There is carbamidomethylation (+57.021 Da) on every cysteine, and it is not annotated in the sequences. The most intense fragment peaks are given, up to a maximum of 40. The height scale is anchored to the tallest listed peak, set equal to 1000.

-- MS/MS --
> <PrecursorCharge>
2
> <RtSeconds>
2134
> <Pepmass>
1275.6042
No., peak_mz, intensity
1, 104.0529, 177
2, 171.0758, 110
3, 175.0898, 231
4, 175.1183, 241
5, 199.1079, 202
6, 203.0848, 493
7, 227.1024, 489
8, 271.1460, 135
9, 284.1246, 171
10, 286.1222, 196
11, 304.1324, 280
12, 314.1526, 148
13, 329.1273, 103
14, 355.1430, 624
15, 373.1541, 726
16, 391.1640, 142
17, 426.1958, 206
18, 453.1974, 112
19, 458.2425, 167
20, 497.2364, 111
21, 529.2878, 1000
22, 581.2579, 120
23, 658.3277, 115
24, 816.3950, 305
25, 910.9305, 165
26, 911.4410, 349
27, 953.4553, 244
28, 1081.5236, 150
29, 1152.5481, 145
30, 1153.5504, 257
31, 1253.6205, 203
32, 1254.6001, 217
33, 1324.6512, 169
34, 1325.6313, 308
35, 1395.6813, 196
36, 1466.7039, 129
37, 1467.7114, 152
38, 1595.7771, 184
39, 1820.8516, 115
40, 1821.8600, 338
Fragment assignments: [(175.1183, "y_1 +R"), (529.2878, "y_4 +PWA"), (658.3277, "y_5 +E"), (816.3950, "y_7 +SA"), (953.4553, "y_8 +H"), (1081.5236, "y_9 +Q"), (1152.5481, "y_10 +A"), (1253.6205, "y_11 +T"), (1324.6512, "y_12 +A"), (1395.6813, "y_13 +A"), (1466.7039, "y_14 +A"), (1820.8516, "y_18"), (910.9305, "y_18 2+"), (203.0848, "b_2 +MA"), (304.1324, "b_3 +T"), (391.1640, "b_4 +S"), (1821.8600, "b_19"), (911.4410, "b_19 2+"), (286.1222, "b_3-H2O"), (373.1541, "b_4-H2O"), (175.0898, "a_2"), (199.1079, "internal-PE-CO"), (227.1024, "internal-PE"), (284.1246, "internal-PEG"), (426.1958, "internal-PEGAA"), (453.1974, "internal-PEPE"), (497.2364, "internal-PEGAAA"), (581.2579, "internal-PEPEGA"), (104.0529, "imm. M"), (1467.7114, "y_14 M+1")]
Call: MATSIPEPEGAAAATAQHSAEPWAR (prob. 0.99)
Mods: none | Molecular formula: C109H168N32O37S | Precursor error: -1.2 ppm

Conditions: The sample: run type: standard. Peptide fragmentation: HCD. Source: synthetic peptides.